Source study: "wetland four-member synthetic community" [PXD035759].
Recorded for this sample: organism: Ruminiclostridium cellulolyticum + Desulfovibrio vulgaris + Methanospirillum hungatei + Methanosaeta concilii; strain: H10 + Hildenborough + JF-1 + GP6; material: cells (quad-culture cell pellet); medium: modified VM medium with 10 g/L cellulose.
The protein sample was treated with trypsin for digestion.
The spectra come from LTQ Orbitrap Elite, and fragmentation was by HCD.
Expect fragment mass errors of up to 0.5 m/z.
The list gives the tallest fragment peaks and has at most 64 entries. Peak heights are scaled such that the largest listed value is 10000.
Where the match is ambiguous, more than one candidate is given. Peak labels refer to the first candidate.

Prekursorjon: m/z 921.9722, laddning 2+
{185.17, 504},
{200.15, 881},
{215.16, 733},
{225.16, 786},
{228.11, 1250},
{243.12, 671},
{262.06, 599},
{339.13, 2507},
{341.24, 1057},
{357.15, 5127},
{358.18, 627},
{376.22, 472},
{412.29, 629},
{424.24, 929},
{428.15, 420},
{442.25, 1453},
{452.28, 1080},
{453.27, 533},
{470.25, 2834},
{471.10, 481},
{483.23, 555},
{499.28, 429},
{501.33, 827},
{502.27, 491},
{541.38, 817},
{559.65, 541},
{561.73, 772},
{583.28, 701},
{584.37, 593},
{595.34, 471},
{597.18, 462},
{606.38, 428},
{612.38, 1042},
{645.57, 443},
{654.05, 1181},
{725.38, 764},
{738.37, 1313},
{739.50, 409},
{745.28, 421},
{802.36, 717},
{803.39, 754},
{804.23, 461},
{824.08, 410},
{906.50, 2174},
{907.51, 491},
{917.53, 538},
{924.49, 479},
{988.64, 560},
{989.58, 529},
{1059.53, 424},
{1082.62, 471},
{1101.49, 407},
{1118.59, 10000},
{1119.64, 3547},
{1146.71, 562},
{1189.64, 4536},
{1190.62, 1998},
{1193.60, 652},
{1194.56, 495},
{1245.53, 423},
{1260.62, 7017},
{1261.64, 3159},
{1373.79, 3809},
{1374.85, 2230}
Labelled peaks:
| m/z | ion |
|---|---|
| 376.22 | y3 |
| 606.38 | y5 |
| 906.50 | y8 |
| 1118.59 | y10 |
| 1189.64 | y11 |
| 595.34 | y11++ |
| 1260.62 | y12 |
| 1373.79 | y13 |
| 243.12 | b2 |
| 357.15 | b3 |
| 470.25 | b4 |
| 583.28 | b5 |
| 725.38 | b7 |
| 1101.49 | y10-NH3 |
| 225.16 | b2-H2O |
| 339.13 | b3-H2O |
| 452.28 | b4-H2O |
| 215.16 | a2 |
| 442.25 | a4 |
| 471.10 | b4 iso1 |
| 907.51 | y8 iso1 |
| 1119.64 | y10 iso1 |
| 1190.62 | y11 iso1 |
| 1261.64 | y12 iso1 |
| 1374.85 | y13 iso1 |
Leading candidate: EINIIAAPDVSNMVSNR
Est. probability: 99%
Other candidates: none
Mods: none | Mass error: -0.4 ppm | From protein: Tail sheath protein (Ccel_1501, B8I227) | Residues: 242-258 | Specificity: one end was not made by the enzyme